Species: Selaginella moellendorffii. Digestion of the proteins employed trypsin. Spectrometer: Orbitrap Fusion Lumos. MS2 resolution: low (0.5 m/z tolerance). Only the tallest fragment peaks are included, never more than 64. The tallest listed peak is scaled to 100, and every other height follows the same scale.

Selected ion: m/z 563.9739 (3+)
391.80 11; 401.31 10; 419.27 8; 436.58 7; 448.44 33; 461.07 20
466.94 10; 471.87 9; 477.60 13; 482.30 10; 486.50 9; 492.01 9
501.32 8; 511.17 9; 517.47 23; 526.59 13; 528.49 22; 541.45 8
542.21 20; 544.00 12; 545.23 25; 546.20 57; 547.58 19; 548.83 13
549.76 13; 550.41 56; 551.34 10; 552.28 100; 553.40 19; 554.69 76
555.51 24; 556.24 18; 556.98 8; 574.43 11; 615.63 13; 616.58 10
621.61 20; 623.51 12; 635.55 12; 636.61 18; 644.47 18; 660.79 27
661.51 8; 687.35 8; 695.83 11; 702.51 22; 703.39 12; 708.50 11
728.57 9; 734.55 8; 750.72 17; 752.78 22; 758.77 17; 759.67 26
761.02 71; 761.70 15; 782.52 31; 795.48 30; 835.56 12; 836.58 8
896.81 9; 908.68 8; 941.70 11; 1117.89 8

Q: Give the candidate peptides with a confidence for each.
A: TANPTALLLSSAMMLR
Conf.: 99%

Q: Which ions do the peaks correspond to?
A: 419.27 (y3), 550.41 (y4), 708.50 (y6), 795.48 (y7), 759.67 (y14++), 782.52 (b8), 391.80 (b8++), 448.44 (b9++), 492.01 (b10++), 636.61 (b13++), 758.77 (b15++), 401.31 (y3-H2O), 551.34 (y4 isotope)

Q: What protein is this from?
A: Isopropylmalate dehydrogenase-like domain-containing protein (SELMODRAFT_231507, D8RG96), residues 277 to 292; it is shared, with other genes numbering 1.

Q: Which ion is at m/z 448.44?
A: m/z: 448.44 | Ion: b9++ | Description: the first 9 residues (TANPTALLL), charge 2+

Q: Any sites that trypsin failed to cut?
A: No.